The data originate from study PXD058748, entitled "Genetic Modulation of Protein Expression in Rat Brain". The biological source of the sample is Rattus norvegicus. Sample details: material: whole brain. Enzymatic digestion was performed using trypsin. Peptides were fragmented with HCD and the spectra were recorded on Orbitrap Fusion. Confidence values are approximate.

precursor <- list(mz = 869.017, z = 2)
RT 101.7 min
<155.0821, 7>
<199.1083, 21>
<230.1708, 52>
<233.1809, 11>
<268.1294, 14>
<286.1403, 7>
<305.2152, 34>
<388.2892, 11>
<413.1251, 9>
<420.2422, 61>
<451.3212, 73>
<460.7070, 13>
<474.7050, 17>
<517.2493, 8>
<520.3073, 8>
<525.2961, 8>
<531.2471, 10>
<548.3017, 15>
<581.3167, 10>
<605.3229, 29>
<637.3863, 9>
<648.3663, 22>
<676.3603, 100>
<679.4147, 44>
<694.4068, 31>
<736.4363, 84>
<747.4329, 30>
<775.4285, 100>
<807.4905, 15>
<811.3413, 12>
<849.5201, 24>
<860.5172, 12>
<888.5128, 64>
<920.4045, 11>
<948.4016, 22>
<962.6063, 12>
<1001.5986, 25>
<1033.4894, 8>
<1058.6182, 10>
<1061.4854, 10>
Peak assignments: y1 +K[TMTpro] at 451.3212, y3 +PM at 679.4147, y4 +G at 736.4363, y5 +L at 849.5201, y6 +L at 962.6063, b1 +[TMTpro]-D at 420.2422, b2 +Q at 548.3017, b3 +G at 605.3229, b4 +A at 676.3603, b5 +V at 775.4285, b6 +L at 888.5128, b7 +L at 1001.5986, b8 +G at 1058.6182, a2 at 520.3073, a4 at 648.3663, a5 at 747.4329, a6 at 860.5172, internal GP at 155.0821, intact tag at 305.2152
Putative peptide: [TMTpro]-DQGAVLLGPMK[TMTpro] - almost certain, 99%
Calculated monoisotopic mass: 1736.0152 Da
Explained intensity: 71%
Backbone bonds with an ion: 9 of 10
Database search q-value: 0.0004
From protein: Microtubule-associated protein 6 (Map6, Q63560)
Location: 690-700
Residues the ladder does not order: P9-M10